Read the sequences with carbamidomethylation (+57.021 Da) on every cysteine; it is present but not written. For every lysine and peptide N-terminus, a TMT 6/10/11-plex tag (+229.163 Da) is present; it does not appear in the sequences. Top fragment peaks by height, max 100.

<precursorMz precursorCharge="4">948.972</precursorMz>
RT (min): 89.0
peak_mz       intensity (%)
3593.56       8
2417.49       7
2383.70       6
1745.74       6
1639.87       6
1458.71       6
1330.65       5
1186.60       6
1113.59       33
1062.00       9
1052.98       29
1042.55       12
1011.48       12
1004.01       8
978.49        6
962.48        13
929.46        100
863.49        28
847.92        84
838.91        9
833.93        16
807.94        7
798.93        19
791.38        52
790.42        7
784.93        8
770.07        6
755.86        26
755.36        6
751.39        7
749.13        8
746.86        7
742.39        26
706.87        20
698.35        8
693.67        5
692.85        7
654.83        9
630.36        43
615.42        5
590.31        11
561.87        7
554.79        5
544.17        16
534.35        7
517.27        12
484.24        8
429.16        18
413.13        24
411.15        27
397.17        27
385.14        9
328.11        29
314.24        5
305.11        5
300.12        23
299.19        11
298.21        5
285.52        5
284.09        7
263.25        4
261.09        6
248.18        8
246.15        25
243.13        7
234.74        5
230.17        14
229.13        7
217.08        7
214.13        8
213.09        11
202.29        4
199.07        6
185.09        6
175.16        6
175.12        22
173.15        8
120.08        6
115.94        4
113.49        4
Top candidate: S(+79.97)PGKAEAESDALPDDTVIESEALPSDIAAEAR [99%]
Chemical formula: C152[13C]8H261N38[15N]2O63P; Calculated mass: 3791.8396 Da; Share of listed intensity explained: 67%; Cleavages seen: 18 of 31; Protein match: ATP-dependent RNA helicase DDX24 (DDX24, Q9GZR7); Protein positions: 287-318; Measured neutral mass: 3791.859 Da
Annotated peaks:
ion	m/z
y1	175.12
internal PS	185.09
internal ES-H2O	199.07
internal PD	213.09
internal ES	217.08
y2-NH3	229.13
cleaved tag	230.17
internal IE	243.13
y2	246.15
internal PSD	300.12
internal PDD	328.11
b1	397.17
internal PDDT	429.16
internal PSDIA	484.24
y5	517.27
b6++	554.79
b7++	590.31
y6	630.36
b8++	654.83
b9++	698.35
b10-H3PO4++	706.87
b11-H3PO4++	742.39
b10-H2O++	746.86
b10++	755.86
b11++	791.38
b12-H3PO4++	798.93
b12-H2O++	838.91
b12++	847.92
y9	929.46
b15-H3PO4++	962.48
b15++	1011.48
y10	1042.55
b16-H2O++	1052.98
b16++	1062.00
y11	1113.59
y14	1458.71

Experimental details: Derived from Homo sapiens. Sample details: material: biliary tract cancer cells; strain: KKU-100; time: 15 min; extract: Fe(III)-IMAC phosphopeptide enrichment. Cleaved with trypsin. The mass spectrometer used for acquisition was Q Exactive.